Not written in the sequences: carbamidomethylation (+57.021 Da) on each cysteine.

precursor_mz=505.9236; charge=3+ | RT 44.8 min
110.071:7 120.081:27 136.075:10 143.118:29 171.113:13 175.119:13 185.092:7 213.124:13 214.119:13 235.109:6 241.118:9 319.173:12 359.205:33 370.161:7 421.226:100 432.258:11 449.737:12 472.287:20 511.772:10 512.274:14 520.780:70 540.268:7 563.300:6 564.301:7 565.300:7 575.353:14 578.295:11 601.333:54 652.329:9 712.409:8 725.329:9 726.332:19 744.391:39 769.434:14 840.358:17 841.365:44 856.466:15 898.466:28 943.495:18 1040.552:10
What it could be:
* GGVFDPSSGHTSVIR	confident, 99%
Mods: none | Mass error: +0.8 ppm | Bond coverage: 9 of 14 | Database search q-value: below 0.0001 | Species: Toxoplasma gondii | Neutral mass: 1514.749 Da | Stretches of unproven order: G1-V3, T11-I14
What each peak is: 110.071 immonium H, 120.081 immonium F, 175.119 y1, 214.119 b3, 511.772 y10-H2O^2+, 520.780 y10^2+, 575.353 y5, 578.295 y11^2+, 712.409 y6, 769.434 y7, 856.466 y8, 943.495 y9, 1040.552 y10

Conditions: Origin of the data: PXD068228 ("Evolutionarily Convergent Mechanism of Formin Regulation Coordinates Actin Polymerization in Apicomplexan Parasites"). The sample comes from Toxoplasma gondii ME49. Experimental condition: strain: ME49; extract: in-gel tryptic digest. The sample was digested using trypsin. Spectrometer: Orbitrap Eclipse.